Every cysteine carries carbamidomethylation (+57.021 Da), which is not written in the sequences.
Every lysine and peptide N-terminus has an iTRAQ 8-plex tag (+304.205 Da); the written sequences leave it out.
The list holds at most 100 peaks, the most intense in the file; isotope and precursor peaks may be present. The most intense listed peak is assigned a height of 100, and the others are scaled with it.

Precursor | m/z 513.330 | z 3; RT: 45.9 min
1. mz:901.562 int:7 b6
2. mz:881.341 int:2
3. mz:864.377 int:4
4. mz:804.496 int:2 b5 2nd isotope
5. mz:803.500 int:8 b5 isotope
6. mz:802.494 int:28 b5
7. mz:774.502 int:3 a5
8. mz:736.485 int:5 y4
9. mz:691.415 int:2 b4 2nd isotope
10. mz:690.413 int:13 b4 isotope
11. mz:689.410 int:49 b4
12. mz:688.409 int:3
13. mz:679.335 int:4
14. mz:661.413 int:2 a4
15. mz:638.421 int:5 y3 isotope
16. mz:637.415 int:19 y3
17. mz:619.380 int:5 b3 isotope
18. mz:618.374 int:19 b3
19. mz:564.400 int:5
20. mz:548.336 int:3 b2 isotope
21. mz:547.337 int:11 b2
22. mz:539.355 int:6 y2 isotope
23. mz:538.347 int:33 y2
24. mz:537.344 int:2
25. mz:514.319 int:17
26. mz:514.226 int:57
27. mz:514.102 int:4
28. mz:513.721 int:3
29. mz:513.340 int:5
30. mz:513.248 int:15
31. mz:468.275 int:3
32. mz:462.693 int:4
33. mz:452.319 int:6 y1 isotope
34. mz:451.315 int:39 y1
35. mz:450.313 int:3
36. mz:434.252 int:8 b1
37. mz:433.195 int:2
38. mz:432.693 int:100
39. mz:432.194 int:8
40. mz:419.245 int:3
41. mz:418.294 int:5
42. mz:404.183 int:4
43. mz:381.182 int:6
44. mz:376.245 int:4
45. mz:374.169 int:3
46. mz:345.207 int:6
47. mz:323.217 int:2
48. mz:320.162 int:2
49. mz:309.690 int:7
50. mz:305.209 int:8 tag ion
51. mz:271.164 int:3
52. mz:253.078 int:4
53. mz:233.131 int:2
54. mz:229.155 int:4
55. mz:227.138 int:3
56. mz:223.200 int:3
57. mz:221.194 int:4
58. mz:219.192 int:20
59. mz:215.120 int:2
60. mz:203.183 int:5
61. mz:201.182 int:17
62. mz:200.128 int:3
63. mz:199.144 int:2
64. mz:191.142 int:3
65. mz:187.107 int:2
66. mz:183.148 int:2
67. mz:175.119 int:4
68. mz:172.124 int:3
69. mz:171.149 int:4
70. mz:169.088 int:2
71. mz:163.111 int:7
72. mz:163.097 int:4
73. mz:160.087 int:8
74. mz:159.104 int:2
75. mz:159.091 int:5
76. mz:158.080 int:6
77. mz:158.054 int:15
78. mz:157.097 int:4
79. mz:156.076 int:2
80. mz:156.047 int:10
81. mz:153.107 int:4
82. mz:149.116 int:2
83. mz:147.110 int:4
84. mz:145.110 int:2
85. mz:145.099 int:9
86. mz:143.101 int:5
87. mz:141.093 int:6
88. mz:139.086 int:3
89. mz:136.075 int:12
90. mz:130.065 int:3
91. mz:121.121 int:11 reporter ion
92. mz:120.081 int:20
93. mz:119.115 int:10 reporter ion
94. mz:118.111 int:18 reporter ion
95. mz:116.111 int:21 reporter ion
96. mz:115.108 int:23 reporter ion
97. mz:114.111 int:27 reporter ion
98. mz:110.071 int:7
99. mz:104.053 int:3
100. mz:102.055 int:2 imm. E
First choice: ELAALVVSK, 99%
Modifications: only the fixed ones
Monoisotopic mass: 1536.9701 Da
Intensity explained: 43%
Bond coverage: 8 of 8
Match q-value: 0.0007
Observed mass: 1536.968 Da
Order taken from the database: none

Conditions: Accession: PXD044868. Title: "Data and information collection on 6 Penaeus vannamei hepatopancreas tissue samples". Sample: Penaeus vannamei. Sample details: material: hepatopancreas; treatment: white spot syndrome virus infection; time: 12 h post infection. Digested with trypsin. Measurements were performed with Q Exactive HF as the instrument.